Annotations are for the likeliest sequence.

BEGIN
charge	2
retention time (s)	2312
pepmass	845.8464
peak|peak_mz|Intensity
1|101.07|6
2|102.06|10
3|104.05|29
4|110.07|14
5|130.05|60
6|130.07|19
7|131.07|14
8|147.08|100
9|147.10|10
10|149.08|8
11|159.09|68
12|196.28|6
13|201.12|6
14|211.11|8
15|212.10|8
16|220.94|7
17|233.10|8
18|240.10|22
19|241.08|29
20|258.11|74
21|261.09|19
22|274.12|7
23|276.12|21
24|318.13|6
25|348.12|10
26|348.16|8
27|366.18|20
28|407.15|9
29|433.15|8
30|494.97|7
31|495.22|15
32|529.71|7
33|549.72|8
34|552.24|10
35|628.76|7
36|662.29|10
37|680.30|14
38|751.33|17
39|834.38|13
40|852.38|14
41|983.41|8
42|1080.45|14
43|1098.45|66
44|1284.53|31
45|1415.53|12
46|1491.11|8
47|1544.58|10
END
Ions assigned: y1 +Q at 147.08, y2 +E at 276.12, y3 +M at 407.15, b3 +EVH at 366.18, b4 +E at 495.22, b5 +G at 552.24, b6 +Q at 680.30, b7 +A at 751.33, b8 +T at 852.38, b9 +M at 983.41, b10 +D at 1098.45, b10^2 at 549.72, b11 +W at 1284.53, y1-NH3 at 130.05, y2-H2O at 258.11, b2-H2O at 211.11, b3-H2O at 348.16, b6-H2O at 662.29, b8-H2O at 834.38, b10-H2O at 1080.45, a1 at 102.06, a2 at 201.12, int TM at 233.10, int ME at 261.09, int WM at 318.13, int TMD at 348.12, int MDW at 433.15, imm Q at 101.07, imm M at 104.05, imm H at 110.07, imm W at 159.09
Possible peptides:
#1 EVHEGQATMDWMEQ	0.99
PTMs: none
Chemical formula: C70H103N19O26S2
Intensity explained: 80%
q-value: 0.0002
Observed mass: 1689.678 Da
Cleavage: one end was not made by the enzyme
Order taken from the database: E1-H3

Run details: Digestion of the proteins employed trypsin. MS/MS on Q Exactive HF, fragmentation by HCD.